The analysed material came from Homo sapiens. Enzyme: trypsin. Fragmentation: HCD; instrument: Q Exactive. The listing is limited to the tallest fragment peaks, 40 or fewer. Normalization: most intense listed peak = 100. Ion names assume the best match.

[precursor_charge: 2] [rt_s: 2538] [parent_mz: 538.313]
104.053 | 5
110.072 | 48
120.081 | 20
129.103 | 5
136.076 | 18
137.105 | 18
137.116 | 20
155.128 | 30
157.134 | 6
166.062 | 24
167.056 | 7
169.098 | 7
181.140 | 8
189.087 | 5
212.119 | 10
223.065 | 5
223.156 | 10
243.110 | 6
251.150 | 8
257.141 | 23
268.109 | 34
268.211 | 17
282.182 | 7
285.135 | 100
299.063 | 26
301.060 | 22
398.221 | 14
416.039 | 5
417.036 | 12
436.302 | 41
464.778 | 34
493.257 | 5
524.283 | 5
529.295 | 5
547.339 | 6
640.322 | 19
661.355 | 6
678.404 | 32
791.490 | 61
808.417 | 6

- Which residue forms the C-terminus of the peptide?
  K = lysine.

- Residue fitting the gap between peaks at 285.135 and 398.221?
  The separation is 113.086, consistent with leucine or isoleucine (L/I) at residue mass 113.084.

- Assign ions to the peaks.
  285.135 is b2; 791.490 is y7; 110.072 is imm H; 436.302 is y4; 464.778 is y8++; 678.404 is y6; 155.128 is y1; 257.141 is a2; 120.081 is imm F; 137.116 is y1-H2O; 640.322 is b5; 268.211 is y2; 398.221 is b3; 223.156 is HI-CO internal; 251.150 is HI internal; 169.098 is PA internal; 282.182 is PAL internal; 243.110 is NQ internal; 547.339 is y5-NH3; 808.417 is b7; 493.257 is HINQ internal

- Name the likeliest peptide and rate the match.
  * FHINQPALK(+8.01) 99%